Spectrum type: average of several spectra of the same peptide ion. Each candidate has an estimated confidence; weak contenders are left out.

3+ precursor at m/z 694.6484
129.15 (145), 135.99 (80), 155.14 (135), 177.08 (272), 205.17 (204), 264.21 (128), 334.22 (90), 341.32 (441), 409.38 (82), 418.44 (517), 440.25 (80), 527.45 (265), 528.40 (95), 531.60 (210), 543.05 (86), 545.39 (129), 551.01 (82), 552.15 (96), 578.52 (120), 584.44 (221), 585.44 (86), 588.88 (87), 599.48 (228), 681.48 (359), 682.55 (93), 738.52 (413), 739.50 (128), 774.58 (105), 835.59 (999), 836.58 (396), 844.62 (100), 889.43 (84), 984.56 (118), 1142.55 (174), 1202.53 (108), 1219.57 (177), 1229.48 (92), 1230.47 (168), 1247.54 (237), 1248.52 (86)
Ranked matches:
* QREMGGDDDDGAPGPGPVVGR, 90%
Bonds covered: 7 of 20
Order taken from the database: Q1-M4, G5-D8, D9-A12, P17-R21
Peak labels: 527.45 is y(5), 584.44 is y(6), 681.48 is y(7), 341.32 is y(7) 2+, 738.52 is y(8), 835.59 is y(9), 418.44 is y(9) 2+, 545.39 is b(4), 889.43 is b(8), 1247.54 is b(12), 264.21 is y(5) 2+ or b(4)-H2O 2+, 528.40 is y(5) M+1, 585.44 is y(6) M+1, 682.55 is y(7) M+1, 739.50 is y(8) M+1, 836.58 is y(9) M+1, 1248.52 is b(12) M+1

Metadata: Sample from Zea mays. Fragmented using HCD. Fragments were measured at unit resolution, so match them within 0.5 m/z.